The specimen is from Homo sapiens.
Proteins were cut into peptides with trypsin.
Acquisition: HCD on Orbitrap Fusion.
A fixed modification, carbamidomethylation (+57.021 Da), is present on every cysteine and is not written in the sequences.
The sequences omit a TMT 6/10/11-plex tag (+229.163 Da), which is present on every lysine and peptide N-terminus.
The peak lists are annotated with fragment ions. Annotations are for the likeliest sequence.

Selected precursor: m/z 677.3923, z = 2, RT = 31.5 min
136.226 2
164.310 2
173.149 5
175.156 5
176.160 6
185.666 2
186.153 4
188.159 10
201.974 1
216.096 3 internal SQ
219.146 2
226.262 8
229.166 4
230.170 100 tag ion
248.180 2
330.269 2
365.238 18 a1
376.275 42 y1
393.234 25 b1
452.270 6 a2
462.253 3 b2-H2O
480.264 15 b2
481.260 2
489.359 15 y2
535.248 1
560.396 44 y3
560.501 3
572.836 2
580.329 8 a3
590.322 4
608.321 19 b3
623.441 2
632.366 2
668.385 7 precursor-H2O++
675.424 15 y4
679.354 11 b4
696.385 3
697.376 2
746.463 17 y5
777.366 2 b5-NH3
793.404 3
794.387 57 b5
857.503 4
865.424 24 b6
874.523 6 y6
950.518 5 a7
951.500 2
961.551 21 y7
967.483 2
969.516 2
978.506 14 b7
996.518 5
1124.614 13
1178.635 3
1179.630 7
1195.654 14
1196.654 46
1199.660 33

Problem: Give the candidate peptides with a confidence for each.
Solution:
- YSQADALK (99%)